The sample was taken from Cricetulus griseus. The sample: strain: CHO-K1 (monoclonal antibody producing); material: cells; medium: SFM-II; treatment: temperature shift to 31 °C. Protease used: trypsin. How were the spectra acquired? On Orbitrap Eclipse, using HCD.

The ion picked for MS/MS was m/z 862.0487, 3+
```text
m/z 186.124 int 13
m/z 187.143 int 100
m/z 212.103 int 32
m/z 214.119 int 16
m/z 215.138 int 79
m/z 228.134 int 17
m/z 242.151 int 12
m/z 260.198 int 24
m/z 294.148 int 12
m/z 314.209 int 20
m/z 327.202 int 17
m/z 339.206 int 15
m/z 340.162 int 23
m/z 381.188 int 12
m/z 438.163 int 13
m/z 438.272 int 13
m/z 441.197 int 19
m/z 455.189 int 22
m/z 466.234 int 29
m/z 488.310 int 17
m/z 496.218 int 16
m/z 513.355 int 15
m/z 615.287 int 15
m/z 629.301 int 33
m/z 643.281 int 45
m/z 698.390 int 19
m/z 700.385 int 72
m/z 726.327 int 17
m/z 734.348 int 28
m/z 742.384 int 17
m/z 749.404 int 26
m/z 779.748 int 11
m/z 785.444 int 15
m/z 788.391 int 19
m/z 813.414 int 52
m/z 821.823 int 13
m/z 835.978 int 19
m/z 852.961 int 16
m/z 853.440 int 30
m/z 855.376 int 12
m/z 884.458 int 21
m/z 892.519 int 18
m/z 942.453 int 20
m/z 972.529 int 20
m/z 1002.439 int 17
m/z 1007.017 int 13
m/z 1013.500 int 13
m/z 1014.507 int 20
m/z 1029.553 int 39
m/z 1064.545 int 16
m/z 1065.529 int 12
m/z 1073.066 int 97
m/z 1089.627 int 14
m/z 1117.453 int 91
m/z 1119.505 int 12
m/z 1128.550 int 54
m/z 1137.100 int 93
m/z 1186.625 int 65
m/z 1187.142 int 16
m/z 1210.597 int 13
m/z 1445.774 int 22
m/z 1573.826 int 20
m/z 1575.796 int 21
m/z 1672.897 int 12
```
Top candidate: GSVHDFPDFDPNQDAEALYTAM(+15.99)K
Chance of being right: 0.99
Elemental formula: C113H162N28O40S
Calculated mass: 2583.1224 Da
Intensity explained: 26%
Bonds covered: 13 of 22
Peak identities: 1117.453 b10+, 813.414 y7+, 643.281 b6+, 629.301 y5+, 466.234 y4+, 734.348 y13++, 340.162 internal-PNQ, 455.189 internal-DPNQ, 942.453 y8+, 1002.439 b9+, 742.384 y6+, 496.218 b5+, 615.287 a6+, 1013.500 y9+, 381.188 b4+, 855.376 b8+, 294.148 y2+
Apparently also in the isolation window: TLVQSNC(+57.02)LTRPNIYLIPDIDLK/3 at m/z 862.80, with 215.138 b2+, 260.198 y2+, 314.209 b3+, 488.310 y4+, 700.385 y6+, 1089.627 y9+